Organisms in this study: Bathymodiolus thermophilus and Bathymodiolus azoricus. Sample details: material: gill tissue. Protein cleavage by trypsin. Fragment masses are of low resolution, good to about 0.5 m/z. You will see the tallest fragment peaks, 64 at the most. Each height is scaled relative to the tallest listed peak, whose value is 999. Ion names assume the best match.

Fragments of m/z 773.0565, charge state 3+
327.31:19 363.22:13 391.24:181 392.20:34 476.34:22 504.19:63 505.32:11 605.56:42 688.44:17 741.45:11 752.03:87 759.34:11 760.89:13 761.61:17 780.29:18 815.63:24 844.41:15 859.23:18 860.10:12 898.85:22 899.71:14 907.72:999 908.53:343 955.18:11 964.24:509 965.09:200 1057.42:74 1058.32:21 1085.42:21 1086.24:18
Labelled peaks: y14++ 815.63, y16++ 907.72, y16+++ 605.56, y17++ 964.24, y19++ 1085.42, b3+ 391.24, b4+ 504.19, b13++ 752.03, a4+ 476.34, b3+ M+1 392.20, b4+ M+1 505.32
Top candidate: M[Oxidation]GWLPSAPQFEENPLEVTKK [90%]
Modifications: oxidation on M1; Formula: C105H161N25O32S; Mass error: +0.7 ppm; Share of listed intensity explained: 70%; Cleavages seen: 5 of 19; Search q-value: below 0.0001; Precursor neutral mass: 2316.148 Da